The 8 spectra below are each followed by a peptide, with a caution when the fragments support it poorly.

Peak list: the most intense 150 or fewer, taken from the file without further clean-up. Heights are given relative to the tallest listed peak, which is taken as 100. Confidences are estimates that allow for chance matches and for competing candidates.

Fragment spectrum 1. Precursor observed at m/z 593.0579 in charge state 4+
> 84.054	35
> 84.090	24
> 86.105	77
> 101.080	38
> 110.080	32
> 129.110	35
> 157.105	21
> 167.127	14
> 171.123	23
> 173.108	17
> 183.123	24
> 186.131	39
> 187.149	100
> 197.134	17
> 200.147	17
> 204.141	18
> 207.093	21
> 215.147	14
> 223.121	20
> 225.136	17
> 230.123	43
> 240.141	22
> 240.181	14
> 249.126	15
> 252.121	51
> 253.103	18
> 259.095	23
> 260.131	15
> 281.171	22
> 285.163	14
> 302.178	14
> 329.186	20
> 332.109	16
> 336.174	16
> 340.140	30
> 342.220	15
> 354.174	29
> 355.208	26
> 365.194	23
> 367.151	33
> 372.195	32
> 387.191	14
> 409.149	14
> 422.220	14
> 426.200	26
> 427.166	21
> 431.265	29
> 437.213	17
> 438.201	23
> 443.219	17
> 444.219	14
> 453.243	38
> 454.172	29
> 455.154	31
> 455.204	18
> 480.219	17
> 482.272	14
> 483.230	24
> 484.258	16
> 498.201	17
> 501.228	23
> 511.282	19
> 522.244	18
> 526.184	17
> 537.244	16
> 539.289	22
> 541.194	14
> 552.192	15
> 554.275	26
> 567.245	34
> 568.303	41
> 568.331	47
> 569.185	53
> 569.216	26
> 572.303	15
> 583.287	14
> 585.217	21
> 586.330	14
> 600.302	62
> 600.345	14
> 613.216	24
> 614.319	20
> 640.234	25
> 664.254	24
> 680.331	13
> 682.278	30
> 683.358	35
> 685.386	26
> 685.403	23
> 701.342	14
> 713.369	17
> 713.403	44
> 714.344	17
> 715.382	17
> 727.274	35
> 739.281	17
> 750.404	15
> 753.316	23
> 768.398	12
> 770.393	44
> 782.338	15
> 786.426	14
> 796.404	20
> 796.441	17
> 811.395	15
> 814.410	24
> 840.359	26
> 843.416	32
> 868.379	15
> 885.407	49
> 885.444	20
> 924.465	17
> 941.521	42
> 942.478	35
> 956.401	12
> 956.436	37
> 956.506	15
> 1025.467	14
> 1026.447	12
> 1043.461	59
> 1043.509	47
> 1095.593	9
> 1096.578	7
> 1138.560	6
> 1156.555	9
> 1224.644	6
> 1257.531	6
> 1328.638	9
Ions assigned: 431.265 -> y4 | 568.331 -> y5 +H | 683.358 -> y6 +D | 770.393 -> y7 +S | 885.407 -> y8 +N[Deamidated] | 956.436 -> y9 +A | 1043.461 -> y10 +S | 522.244 -> y10(2+) | 1156.555 -> y11 +I | 1328.638 -> y13 +AT | 885.444 -> y17(2+) | 342.220 -> b4 | 600.302 -> b6 +EE | 713.369 -> b7 +I | 942.478 -> b9 +TQ | 868.379 -> y8-NH3 | 1025.467 -> y10-H2O | 1026.447 -> y10-NH3 | 1138.560 -> y11-H2O | 453.243 -> b5-H2O | 796.404 -> b8-H2O | 924.465 -> b9-H2O | 1095.593 -> b11-NH3 | 572.303 -> a6 | 685.386 -> a7 | 365.194 -> internal-HNI | 387.191 -> internal-KEE | 422.220 -> internal-HNIG | 454.172 -> internal-SDHN | 455.154 -> internal-N[Deamidated]SDH | 480.219 -> internal-DHNI
What it could be:
1. VGGKEEITQVATISAN[Deamidated]SDHNIGK | fairly high
From protein: Chaperonin GroEL (groEL, P42383); Order not shown by the fragments: V1-K4, T8-Q9, A11-T12, N20-K23

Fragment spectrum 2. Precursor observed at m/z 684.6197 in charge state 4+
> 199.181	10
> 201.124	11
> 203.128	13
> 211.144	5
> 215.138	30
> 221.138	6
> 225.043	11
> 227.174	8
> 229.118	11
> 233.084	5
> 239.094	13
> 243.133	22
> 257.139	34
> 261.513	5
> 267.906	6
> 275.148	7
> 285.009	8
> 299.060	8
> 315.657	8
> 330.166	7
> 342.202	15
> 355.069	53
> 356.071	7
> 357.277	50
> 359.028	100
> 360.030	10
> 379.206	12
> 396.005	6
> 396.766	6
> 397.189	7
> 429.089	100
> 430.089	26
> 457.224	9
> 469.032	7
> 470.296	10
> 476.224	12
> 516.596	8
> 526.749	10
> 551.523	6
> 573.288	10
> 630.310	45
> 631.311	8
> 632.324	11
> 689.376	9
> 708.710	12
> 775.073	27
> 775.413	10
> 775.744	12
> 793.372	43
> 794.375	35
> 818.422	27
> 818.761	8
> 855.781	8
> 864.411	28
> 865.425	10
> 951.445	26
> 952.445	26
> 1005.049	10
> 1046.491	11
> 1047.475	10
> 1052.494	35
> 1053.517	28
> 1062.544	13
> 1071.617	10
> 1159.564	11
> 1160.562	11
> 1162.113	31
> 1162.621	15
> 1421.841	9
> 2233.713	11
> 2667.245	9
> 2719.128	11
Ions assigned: 379.206 -> y3 +FGR | 573.288 -> y4 +H[Carbamidomethyl] | 630.310 -> y5 +G | 315.657 -> y5(2+) | 793.372 -> y6 +Y | 397.189 -> y6(2+) | 864.411 -> y7 +A | 951.445 -> y8 +S | 476.224 -> y8(2+) | 1052.494 -> y9 +T | 526.749 -> y9(2+) | 632.324 -> y16(3+) | 1162.113 -> y20(2+) | 775.073 -> y20(3+) | 855.781 -> y22(3+) +IE | 330.166 -> internal-IES | 342.202 -> internal-LDL | 631.311 -> y5 isotope | 775.413 -> y20(3+) isotope | 775.744 -> y20(3+) 2nd isotope | 794.375 -> y6 isotope | 952.445 -> y8 isotope | 1162.621 -> y20(2+) isotope
What it could be:
1. GIIESLDLLRPIYSLTSAYGH[Carbamidomethyl]FGR | low

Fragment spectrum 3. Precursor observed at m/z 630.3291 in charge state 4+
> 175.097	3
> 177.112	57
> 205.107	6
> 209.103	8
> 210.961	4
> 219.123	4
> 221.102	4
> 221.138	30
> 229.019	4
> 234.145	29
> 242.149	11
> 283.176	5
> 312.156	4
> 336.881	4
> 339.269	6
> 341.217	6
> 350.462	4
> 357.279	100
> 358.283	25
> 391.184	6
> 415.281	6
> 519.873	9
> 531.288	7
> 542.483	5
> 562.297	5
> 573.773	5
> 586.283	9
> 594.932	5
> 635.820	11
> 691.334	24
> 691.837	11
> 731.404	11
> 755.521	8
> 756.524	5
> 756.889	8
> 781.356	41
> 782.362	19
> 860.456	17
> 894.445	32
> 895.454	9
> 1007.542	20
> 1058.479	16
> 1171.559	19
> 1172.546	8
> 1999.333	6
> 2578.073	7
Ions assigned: 234.145 -> y2 +SK | 1058.479 -> y9 | 1171.559 -> y10 +L | 586.283 -> y10(2+) | 635.820 -> y11(2+) +V | 209.103 -> b2 +AH | 781.356 -> b7 | 391.184 -> b7(2+) | 894.445 -> b8 +L | 1007.542 -> b9 +L | 691.334 -> y12-NH3(2+) | 860.456 -> y15-H2O(2+) | 242.149 -> internal-LQ | 312.156 -> internal-PDV | 341.217 -> internal-NLL | 691.837 -> y12-NH3(2+) isotope | 782.362 -> b7 isotope | 895.454 -> b8 isotope
What it could be:
1. AHPDVFNLLLQVLDEGH[Carbamidomethyl]LTDSK | very low

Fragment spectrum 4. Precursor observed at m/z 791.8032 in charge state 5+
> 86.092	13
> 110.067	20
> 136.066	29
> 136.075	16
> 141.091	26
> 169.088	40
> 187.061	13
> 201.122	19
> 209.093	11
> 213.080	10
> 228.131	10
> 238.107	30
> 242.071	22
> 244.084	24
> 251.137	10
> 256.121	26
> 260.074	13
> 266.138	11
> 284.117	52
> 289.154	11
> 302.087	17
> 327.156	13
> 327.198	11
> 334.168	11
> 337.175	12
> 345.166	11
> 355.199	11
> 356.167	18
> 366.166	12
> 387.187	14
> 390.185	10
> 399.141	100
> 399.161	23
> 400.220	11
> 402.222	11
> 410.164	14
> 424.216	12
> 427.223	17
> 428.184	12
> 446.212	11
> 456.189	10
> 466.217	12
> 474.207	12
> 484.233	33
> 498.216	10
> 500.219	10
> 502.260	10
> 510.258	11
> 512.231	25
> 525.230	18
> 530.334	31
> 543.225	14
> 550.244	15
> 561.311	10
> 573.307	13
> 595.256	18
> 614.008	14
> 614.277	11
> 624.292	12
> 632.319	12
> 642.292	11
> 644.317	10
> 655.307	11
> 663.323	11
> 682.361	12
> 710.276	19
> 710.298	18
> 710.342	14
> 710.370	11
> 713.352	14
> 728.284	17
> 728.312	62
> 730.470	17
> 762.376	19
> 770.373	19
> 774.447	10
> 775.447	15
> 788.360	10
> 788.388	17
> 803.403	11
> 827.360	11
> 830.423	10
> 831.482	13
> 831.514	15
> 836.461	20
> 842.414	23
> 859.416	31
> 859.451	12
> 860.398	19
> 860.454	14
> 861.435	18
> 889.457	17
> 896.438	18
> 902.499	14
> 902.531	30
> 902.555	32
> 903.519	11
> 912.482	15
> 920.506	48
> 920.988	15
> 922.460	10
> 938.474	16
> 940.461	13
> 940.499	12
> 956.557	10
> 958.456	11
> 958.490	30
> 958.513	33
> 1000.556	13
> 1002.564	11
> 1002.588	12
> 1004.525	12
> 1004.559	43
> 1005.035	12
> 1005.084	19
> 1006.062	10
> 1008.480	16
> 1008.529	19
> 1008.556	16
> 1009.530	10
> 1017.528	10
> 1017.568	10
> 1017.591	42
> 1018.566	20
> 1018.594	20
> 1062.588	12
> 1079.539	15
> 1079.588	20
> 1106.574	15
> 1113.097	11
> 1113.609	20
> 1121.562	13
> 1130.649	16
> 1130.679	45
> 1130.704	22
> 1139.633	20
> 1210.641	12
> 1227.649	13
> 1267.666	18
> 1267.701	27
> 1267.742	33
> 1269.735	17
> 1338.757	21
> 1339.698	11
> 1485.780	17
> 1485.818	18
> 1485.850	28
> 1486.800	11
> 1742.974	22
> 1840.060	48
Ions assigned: 530.334 -> y4 | 730.470 -> y6 +TV | 831.514 -> y7 +T | 902.531 -> y8 +A | 1017.568 -> y9 +D | 1130.649 -> y10 +L | 1267.701 -> y11 +H | 1338.757 -> y12 +A | 1485.818 -> y13 +F | 836.461 -> y15(2+) +SV | 1742.974 -> y16 +A | 920.506 -> y17(2+) +P | 614.008 -> y17(3+) | 1004.559 -> y19(2+) +PA | 912.482 -> y26(3+) | 788.388 -> b8 | 859.416 -> b9 +A | 958.490 -> b10 +V | 1121.562 -> b11 +Y | 1000.556 -> y9-NH3 | 1113.609 -> y10-NH3 | 770.373 -> b8-H2O | 940.461 -> b10-H2O | 355.199 -> internal-PASV | 427.223 -> internal-LTDP | 573.307 -> internal-PASVFA | 136.075 -> imm Y
What it could be:
1. N[Deamidated]GSITSVQAVYVPADDLTDPAPASVFAHLDATTVLNRK | fairly high
From protein: ATP synthase subunit beta (atpD, P55988); Order not shown by the fragments: N1-Q8, P13-D19, P20-A21, S24-V25, T33-V34, L35-K38

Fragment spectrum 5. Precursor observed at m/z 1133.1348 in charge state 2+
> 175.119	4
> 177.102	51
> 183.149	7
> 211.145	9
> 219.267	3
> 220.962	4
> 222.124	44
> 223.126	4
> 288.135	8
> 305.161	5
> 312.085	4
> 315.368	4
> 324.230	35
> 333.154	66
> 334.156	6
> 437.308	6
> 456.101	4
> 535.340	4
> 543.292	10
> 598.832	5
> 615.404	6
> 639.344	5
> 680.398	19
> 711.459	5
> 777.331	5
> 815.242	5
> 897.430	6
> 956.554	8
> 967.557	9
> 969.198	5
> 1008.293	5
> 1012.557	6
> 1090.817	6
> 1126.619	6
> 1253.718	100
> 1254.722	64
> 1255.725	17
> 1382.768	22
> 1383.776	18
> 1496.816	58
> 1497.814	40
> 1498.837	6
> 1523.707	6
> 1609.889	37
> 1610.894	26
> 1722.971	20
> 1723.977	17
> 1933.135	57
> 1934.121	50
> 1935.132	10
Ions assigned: no ion series assigned
What it could be: unassigned

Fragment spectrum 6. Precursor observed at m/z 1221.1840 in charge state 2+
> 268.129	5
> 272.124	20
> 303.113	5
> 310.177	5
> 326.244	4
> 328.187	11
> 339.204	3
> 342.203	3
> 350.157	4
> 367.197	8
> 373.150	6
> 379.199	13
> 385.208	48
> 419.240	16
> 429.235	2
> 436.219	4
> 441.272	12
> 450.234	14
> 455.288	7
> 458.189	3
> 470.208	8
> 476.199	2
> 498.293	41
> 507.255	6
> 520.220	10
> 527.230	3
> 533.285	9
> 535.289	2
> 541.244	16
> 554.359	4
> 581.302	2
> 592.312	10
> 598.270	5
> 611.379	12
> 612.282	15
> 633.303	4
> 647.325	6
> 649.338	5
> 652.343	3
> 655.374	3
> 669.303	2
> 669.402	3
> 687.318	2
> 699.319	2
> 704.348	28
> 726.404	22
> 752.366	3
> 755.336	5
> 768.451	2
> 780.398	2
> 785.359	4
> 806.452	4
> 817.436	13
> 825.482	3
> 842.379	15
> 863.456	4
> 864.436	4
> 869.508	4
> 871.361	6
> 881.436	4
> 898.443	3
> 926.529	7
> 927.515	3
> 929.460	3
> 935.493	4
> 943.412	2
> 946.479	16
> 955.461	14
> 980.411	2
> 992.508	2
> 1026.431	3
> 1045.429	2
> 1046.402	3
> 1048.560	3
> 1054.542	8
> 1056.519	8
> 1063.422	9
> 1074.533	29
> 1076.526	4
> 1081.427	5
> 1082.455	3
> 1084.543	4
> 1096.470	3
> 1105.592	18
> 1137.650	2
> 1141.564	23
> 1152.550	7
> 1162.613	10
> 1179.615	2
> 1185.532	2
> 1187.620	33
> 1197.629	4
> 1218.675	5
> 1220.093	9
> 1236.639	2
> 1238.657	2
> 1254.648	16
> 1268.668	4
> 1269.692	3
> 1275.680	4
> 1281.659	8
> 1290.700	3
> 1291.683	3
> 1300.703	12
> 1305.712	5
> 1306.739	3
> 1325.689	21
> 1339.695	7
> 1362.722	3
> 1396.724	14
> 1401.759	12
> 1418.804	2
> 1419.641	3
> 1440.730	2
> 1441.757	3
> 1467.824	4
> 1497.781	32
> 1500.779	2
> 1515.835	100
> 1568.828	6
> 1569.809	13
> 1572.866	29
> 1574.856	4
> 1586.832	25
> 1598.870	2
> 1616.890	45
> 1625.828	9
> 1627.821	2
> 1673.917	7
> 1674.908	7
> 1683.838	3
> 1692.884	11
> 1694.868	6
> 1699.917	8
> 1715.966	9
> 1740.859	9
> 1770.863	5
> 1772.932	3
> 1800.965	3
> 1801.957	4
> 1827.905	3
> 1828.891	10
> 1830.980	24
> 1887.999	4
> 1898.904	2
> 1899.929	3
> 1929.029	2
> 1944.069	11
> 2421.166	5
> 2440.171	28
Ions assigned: 379.199 -> y3 +MTK | 535.289 -> y5 +GV | 592.312 -> y6 +G | 806.452 -> y8 +TL | 935.493 -> y9 +E | 1048.560 -> y10 +I | 1105.592 -> y11 +G | 1218.675 -> y12 +L | 1305.712 -> y13 +S | 1418.804 -> y14 +L | 1515.835 -> y15 +P | 1616.890 -> y16 +T | 1715.966 -> y17 +V | 1830.980 -> y18 +D | 1944.069 -> y19 +L | 272.124 -> b2 +[Carbamidomethyl]-DV | 385.208 -> b3 +L | 498.293 -> b4 +L | 611.379 -> b5 +L | 726.404 -> b6 +D | 825.482 -> b7 +V | 926.529 -> b8 +T | 1401.759 -> y14-NH3 | 1598.870 -> y16-H2O | 367.197 -> b3-H2O | 326.244 -> internal-VLL | 328.187 -> internal-LDV | 342.203 -> internal-LLD | 429.235 -> internal-LDVT | 441.272 -> internal-LLDV | 455.288 -> internal-LLLD
What it could be:
1. [Carbamidomethyl]-DVLLLDVTPLSLGIETLGGVMTK | medium

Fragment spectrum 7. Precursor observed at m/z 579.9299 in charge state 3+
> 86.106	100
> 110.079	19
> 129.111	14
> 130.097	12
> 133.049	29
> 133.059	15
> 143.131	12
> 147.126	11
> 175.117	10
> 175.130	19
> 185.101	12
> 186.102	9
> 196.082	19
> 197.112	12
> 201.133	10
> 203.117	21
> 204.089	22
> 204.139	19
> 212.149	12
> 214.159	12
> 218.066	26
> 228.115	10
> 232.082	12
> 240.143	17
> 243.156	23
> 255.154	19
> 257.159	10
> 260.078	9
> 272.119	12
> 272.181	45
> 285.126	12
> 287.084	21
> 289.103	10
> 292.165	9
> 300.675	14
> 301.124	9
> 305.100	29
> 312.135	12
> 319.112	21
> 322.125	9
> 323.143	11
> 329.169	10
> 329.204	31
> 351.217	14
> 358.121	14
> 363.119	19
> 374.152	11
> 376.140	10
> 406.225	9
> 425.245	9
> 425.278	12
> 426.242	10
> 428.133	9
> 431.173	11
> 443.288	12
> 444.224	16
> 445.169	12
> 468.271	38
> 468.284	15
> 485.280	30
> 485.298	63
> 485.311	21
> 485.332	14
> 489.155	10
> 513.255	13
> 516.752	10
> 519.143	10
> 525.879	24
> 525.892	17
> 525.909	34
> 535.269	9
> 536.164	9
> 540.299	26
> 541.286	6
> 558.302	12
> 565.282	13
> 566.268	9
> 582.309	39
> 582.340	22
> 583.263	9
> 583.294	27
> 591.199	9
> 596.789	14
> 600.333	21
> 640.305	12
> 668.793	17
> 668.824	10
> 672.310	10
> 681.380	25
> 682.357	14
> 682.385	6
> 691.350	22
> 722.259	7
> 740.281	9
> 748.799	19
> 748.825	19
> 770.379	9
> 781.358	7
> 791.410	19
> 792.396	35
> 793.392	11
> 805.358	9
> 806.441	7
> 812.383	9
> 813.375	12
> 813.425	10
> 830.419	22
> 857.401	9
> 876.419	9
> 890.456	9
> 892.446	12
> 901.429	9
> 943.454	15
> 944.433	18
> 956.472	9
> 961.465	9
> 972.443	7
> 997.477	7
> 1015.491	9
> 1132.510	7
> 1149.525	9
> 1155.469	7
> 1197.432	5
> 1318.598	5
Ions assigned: 175.117 -> y1 +R | 485.298 -> y4 +GRP | 830.419 -> y7 +MVN[Deamidated] | 961.465 -> y8 +M | 516.752 -> y9(2+) +A | 668.793 -> y12(2+) +GSC[Carbamidomethyl] | 748.799 -> y13(2+) +C[Carbamidomethyl] | 805.358 -> y14(2+) +I | 468.271 -> y4-NH3 | 583.294 -> y5-NH3 | 682.357 -> y6-NH3 | 944.433 -> y8-NH3 | 1015.491 -> y9-NH3 | 740.281 -> y13-NH3(2+) | 129.111 -> imm R
What it could be:
1. AGIC[Carbamidomethyl]GSC[Carbamidomethyl]AMMVN[Deamidated]GRPR | fairly high
From protein: Fumarate reductase iron-sulfur subunit (frdB, O06914); Order not shown by the fragments: A1-G2, G5-C7, M10-N12, G13-P15

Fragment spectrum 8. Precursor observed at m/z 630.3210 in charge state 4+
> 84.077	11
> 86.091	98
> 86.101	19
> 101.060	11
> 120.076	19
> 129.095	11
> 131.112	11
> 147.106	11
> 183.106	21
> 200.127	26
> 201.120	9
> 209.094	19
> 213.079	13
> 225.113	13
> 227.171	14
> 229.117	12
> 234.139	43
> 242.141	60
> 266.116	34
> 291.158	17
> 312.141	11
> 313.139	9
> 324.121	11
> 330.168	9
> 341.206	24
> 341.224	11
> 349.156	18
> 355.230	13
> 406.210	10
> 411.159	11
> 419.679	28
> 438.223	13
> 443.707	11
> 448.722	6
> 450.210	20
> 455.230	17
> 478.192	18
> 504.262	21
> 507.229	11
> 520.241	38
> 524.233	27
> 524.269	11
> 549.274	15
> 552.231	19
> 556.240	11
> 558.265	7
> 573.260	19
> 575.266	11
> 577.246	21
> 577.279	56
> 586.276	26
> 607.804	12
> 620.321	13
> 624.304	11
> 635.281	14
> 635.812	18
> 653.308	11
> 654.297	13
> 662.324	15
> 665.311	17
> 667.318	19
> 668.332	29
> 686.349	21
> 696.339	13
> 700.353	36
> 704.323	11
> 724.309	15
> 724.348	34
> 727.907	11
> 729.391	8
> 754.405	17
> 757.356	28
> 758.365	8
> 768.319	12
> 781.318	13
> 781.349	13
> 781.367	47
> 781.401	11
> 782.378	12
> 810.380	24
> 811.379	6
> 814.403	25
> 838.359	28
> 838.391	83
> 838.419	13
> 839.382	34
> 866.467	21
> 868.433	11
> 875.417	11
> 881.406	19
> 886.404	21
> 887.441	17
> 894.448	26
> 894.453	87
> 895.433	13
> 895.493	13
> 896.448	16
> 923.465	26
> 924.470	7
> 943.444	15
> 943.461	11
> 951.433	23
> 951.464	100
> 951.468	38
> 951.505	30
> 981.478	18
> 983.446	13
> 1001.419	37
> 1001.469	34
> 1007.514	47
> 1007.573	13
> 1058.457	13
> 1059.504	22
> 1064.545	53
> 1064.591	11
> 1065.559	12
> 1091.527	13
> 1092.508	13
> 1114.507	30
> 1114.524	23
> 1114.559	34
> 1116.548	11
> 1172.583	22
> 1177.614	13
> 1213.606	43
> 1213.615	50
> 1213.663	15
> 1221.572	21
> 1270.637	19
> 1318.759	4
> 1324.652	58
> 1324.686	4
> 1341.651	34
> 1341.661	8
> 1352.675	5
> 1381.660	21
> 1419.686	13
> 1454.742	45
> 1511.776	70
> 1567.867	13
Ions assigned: 234.139 -> y2 +SK | 450.210 -> y4 +TD | 814.403 -> y7 +GH[Carbamidomethyl]L | 943.444 -> y8 +E | 1058.457 -> y9 +D | 586.276 -> y10(2+) +L | 1270.637 -> y11 +V | 635.812 -> y11(2+) | 1511.776 -> y13 +LQ | 520.241 -> b5 | 667.318 -> b6 +F | 781.367 -> b7 +N | 894.448 -> b8 +L | 1007.514 -> b9 +L | 504.262 -> b9(2+) | 577.279 -> y10-H2O(2+) | 1381.660 -> y12-NH3 | 1177.614 -> b21-H2O(2+) | 782.378 -> b7 isotope
What it could be:
1. AHPDVFNLLLQVLDEGH[Carbamidomethyl]LTDSK | very low
2. AHPDVFNLLLQVLDEGHLTD[Carbamidomethyl]SK | very low
Positional isomers that this scan does not fully resolve.

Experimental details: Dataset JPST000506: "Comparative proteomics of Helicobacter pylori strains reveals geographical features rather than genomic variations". Proteins were subjected to digestion with trypsin.